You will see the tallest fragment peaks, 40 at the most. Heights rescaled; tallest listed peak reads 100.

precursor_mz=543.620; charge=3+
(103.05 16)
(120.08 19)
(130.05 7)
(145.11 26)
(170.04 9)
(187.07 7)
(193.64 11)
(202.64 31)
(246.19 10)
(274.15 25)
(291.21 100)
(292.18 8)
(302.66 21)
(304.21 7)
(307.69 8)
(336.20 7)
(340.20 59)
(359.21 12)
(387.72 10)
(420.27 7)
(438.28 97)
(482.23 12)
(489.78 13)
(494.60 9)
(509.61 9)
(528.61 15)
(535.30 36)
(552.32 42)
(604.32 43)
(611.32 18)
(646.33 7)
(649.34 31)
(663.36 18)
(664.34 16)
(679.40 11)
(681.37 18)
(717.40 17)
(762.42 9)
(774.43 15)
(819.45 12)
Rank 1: [iTRAQ4plex]-FK[Glutaryl]DLGEENFK[iTRAQ4plex]
Estimated probability: 0.70
Alternative assignments: another sequence or form - 0.30
Neutral mass: 1627.838 Da
Assigned peaks: 291.21 (y1) | 438.28 (y2) | 552.32 (y3) | 681.37 (y4) | 292.18 (b1) | 420.27 (y2-18) | 535.30 (y3-17) | 663.36 (y4-18) | 664.34 (y4-17) | 187.07 (int(GE)) | 120.08 (immonium F) | 145.11 (tag ion)

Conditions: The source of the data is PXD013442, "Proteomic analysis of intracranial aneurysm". The sample was taken from Homo sapiens. Conditions of this sample: material: brain vessel tissue; groups in itraq mix: control and three intracranial aneurysm subgroups (pooled). The peptides result from digestion with trypsin. Run on LTQ Orbitrap, fragmented with HCD.